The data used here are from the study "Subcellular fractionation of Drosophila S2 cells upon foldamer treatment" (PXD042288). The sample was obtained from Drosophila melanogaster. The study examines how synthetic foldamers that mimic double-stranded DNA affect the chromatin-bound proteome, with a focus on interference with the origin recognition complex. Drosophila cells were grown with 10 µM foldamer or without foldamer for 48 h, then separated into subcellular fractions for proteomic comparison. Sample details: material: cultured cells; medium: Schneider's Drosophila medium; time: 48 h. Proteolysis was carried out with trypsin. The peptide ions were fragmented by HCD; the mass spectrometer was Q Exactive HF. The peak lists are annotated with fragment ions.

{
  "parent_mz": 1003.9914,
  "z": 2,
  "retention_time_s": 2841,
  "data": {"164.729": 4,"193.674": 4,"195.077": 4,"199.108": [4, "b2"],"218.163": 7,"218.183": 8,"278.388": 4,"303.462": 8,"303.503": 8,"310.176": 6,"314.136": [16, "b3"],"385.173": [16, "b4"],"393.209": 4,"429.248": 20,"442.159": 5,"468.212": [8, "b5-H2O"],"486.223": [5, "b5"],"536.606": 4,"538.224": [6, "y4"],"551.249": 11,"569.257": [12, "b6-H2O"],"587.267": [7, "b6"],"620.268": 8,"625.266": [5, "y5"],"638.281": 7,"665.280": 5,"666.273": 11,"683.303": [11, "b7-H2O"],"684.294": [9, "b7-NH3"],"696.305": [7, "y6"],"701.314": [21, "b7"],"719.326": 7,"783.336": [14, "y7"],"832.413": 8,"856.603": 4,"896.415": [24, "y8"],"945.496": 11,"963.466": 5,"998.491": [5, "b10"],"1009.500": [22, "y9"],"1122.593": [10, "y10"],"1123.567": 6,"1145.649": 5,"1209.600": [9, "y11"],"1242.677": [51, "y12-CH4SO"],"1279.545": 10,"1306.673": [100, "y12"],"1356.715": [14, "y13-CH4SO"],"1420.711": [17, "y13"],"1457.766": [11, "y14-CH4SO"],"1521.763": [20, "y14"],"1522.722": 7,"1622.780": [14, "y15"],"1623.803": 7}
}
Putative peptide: PTDATTNPSLILSASSM(+15.99)ER
Probability correct: 0.99
Modified residues: oxidation on M17 | Calculated mass: 2005.9626 Da | Mass error: +2.8 ppm | Cleavages seen: 14 of 18 | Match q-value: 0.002 | Protein: Probable transaldolase (Taldo, Q9W1G0) | Organism: Drosophila melanogaster | Precursor neutral mass: 2005.968 Da